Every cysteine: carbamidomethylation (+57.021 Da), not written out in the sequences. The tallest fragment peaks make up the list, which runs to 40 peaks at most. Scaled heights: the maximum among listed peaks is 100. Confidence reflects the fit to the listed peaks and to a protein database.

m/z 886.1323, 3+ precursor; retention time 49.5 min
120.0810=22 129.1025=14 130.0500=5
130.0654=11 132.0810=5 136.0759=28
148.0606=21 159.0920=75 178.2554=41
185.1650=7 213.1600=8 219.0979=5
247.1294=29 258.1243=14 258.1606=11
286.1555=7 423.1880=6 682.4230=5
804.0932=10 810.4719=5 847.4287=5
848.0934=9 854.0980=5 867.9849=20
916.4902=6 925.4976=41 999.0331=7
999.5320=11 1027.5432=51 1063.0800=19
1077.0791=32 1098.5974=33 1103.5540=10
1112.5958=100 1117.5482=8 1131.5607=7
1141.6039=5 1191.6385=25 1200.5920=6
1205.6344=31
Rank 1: AQIIQRRLAQALQEDDFGVAWVE
Certainty: 0.90
Lower-ranked matches: -
PTMs: none; Calculated monoisotopic mass: 2655.3769 Da; Mass error: -0.7 ppm; Matched intensity: 64%; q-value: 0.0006; Residues the ladder does not order: A1-E14
Peak labels:
120.0810=22[imm(F)] 129.1025=14[unknown] 130.0500=5[y1-H2O]
130.0654=11[unknown] 132.0810=5[unknown] 136.0759=28[unknown]
148.0606=21[y1] 159.0920=75[imm(W)] 178.2554=41[unknown]
185.1650=7[unknown] 213.1600=8[unknown] 219.0979=5[unknown]
247.1294=29[y2] 258.1243=14[int AW] 258.1606=11[int WV-CO]
286.1555=7[int WV] 423.1880=6[unknown] 682.4230=5[unknown]
804.0932=10[unknown] 810.4719=5[b14²⁺] 847.4287=5[unknown]
848.0934=9[unknown] 854.0980=5[unknown] 867.9849=20[b15²⁺]
916.4902=6[b16-H2O²⁺] 925.4976=41[b16²⁺] 999.0331=7[b17²⁺]
999.5320=11[b17²⁺+i] 1027.5432=51[b18²⁺] 1063.0800=19[unknown]
1077.0791=32[b19²⁺] 1098.5974=33[unknown] 1103.5540=10[unknown]
1112.5958=100[b20²⁺] 1117.5482=8[unknown] 1131.5607=7[unknown]
1141.6039=5[unknown] 1191.6385=25[unknown] 1200.5920=6[unknown]
1205.6344=31[b21²⁺]

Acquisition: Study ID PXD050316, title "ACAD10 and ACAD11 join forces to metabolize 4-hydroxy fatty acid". Species of origin: Homo sapiens. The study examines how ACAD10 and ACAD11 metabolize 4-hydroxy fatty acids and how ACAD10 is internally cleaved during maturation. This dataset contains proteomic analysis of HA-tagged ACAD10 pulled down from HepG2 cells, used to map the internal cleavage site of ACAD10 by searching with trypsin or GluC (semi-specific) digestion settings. Sample conditions: material: cell lysate affinity pull-down; extract: anti-HA pull-down. For digestion, Glu-C was used. The instrument in this experiment was Orbitrap Fusion Lumos; ions were fragmented by HCD.